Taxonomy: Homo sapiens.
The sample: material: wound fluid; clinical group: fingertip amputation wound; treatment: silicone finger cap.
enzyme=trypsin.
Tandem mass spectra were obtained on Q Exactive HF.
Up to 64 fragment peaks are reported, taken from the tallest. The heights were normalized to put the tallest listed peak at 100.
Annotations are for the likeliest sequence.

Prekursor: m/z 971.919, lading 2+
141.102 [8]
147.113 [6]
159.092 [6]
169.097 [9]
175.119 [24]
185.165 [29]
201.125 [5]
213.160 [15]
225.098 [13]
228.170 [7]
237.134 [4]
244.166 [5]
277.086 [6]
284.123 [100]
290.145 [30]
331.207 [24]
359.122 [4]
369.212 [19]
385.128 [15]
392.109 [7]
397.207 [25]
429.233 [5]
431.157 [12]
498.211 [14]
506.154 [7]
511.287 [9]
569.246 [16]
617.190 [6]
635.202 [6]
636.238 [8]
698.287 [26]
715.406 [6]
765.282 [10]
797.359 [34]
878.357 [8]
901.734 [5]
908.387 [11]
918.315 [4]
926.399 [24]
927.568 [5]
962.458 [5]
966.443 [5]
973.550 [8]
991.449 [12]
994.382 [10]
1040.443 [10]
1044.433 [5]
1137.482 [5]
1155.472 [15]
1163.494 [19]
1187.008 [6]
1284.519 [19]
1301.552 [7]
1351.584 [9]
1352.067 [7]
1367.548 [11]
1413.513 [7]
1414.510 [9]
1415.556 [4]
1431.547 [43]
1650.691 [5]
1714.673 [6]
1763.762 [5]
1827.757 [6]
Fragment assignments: b2 +SH = 225.098; b3 +C(+57.02) = 385.128; b4 +I = 498.211; b5 +A = 569.246; b6 +E = 698.287; b7 +V = 797.359; b8 +E = 926.399; b9 +N = 1040.443; b10 +D = 1155.472; b11 +E = 1284.519; b12 +M(+15.99) = 1431.547; b15 +PAD = 1714.673; b16 +L = 1827.757; y4-H2O = 397.207; b8-H2O = 908.387; b12-CH4SO = 1367.548; b12-H2O = 1413.513; b12-NH3 = 1414.510; int PAD = 284.123; int END = 359.122; int DEM(+15.99) = 392.109; int M(+15.99)PAD = 431.157; int NDEM(+15.99) = 506.154
Putative IDs:
#1 SHC(+57.02)IAEVENDEM(+15.99)PADLP 90%
Formula: C79H123N21O32S2 | Calculated monoisotopic mass: 1941.8084 Da | Share of listed intensity explained: 53% | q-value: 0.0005 | Order not fixed by the main ion series: S1-H2, P13-D15